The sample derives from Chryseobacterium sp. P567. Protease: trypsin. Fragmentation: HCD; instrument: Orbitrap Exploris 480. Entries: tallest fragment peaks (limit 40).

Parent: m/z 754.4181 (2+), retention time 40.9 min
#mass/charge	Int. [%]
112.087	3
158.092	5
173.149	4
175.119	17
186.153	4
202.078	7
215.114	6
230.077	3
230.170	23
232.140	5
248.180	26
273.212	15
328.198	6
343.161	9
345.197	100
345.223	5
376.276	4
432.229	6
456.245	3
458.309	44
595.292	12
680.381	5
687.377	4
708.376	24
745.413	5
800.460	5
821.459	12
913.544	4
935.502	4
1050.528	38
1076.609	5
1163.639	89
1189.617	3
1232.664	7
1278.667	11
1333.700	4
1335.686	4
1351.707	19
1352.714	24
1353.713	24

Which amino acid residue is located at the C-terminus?
Arginine, i.e. R.

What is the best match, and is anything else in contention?
(tmt)-N(deam)SYIINDILGR
Chance of being right: 0.99

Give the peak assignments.
112.087 is Imm-R-NH3 | 158.092 is y1-NH3+ | 175.119 is y1+ | 215.114 is y2-NH3+ | 230.077 is ND internal | 230.170 is whole tag | 232.140 is y2+ | 328.198 is y3-NH3+ | 343.161 is IND internal | 345.197 is b1+ | 345.223 is y3+ | 432.229 is b2+ | 456.245 is IIND internal | 458.309 is y4+ | 595.292 is b3+ | 680.381 is a4+ | 687.377 is y6+ | 708.376 is b4+ | 745.413 is precursor-H2O++ | 800.460 is y7+ | 821.459 is b5+ | 913.544 is y8+ | 935.502 is b6+ | 1050.528 is b7+ | 1076.609 is y9+ | 1163.639 is y10+

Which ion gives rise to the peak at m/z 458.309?
m/z 458.309 is due to y4+, that is, the last 4 residues (ILGR), charge 1+.

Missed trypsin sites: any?
Missed cleavages: none.

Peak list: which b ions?
b1, b2, b3, b4, b5, b6 and b7.